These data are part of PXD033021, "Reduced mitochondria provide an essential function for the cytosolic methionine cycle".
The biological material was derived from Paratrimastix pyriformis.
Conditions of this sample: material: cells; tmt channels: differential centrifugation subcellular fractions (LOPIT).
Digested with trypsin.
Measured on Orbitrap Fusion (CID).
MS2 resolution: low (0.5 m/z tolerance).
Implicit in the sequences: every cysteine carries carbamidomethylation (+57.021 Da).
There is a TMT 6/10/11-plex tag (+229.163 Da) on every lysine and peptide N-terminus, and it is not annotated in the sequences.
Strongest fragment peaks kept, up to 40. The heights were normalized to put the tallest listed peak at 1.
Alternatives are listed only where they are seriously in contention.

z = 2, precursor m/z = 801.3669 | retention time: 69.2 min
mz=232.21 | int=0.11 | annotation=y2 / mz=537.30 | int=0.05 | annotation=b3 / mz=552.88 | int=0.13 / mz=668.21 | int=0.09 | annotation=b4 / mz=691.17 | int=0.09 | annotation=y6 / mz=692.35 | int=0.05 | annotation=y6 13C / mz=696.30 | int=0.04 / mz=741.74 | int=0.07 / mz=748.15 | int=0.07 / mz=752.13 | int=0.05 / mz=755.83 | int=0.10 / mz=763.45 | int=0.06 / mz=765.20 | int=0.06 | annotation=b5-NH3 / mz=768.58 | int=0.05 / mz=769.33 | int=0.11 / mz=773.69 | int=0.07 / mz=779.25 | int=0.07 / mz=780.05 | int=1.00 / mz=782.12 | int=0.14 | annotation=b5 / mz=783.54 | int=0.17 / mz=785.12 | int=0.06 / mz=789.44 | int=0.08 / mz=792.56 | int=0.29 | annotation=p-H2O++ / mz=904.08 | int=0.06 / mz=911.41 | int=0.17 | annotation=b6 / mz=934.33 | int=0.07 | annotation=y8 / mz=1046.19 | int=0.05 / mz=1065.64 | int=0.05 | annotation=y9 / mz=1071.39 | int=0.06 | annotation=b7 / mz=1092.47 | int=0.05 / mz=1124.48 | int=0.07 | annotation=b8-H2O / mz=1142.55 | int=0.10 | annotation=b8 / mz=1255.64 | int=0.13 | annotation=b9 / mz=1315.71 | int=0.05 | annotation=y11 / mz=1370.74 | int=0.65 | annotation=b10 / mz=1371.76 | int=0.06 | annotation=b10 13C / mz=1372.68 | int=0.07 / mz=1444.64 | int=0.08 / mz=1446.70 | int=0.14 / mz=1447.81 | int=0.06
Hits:
1. GSYMNECAIDGR: very high, 99%
Theoretical neutral mass: 1600.7177 Da
Share of listed intensity explained: 46%
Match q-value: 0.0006
Protein: Phosphoglucomutase (PAPYR_2084, A0ABQ8UQT0)
Protein's organism: Paratrimastix pyriformis